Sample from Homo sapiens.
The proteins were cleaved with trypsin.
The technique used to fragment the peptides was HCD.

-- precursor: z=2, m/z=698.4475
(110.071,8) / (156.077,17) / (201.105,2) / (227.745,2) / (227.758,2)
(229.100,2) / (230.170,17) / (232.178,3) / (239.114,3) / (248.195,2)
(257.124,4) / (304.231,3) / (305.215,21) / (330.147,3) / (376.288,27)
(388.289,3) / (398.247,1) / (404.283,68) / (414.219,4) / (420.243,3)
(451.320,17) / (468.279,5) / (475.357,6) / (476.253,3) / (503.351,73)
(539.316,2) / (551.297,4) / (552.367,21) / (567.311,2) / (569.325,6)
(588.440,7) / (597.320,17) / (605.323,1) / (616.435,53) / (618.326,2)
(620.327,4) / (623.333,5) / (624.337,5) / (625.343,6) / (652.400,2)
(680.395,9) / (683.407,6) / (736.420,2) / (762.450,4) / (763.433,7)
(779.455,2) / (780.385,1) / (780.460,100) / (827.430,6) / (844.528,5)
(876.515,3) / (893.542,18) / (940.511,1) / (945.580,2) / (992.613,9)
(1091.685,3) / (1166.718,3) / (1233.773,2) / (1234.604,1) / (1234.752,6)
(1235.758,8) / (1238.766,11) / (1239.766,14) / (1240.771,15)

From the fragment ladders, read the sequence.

Precursor m/z 698.4475 at 2+ works out to 1394.880 Da neutral mass.

y ladder, starting at 19.018 for water plus a proton, read from the C-terminus:
y1 451.320: +432.302 = K(+304.21)
y2 552.367: +101.047 = T
y3 683.407: +131.040 = M
y4 780.460: +97.053 = P
y5 893.542: +113.082 = L/I
y6 992.613: +99.071 = V
What remains between the final y ion and the whole peptide (MH+)? 403.27 = V with the terminal +304.21

We read the b series from the N-terminus, starting from a proton (1.007):
b1 404.283: +403.276 = V with the terminal +304.21
b2 503.351: +99.068 = V
b3 616.435: +113.084 = L/I
b5 844.528: +228.093 = possibly D + L/I, or E + V, or M + P, or N + N (order not shown)
b6 945.580: +101.052 = T
From the last b ion to the whole peptide (MH+ - H2O): 432.30 = K(+304.21)

(+304.21)-VVLPMTK(+304.21), calculated mass 1394.882 Da, is the peptide that was matched. The ladders do not distinguish L from I.

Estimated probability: 99%
Peak identities: 451.320 (y1) | 552.367 (y2) | 683.407 (y3) | 780.460 (y4) | 893.542 (y5) | 992.613 (y6) | 404.283 (b1) | 503.351 (b2) | 616.435 (b3) | 844.528 (b5) | 945.580 (b6) | 762.450 (y4-H2O) | 763.433 (y4-NH3) | 876.515 (y5-NH3) | 376.288 (a1) | 475.357 (a2) | 588.440 (a3) | 201.105 (internal PM-CO) | 229.100 (internal PM) | 330.147 (internal PMT) | 305.215 (tag ion)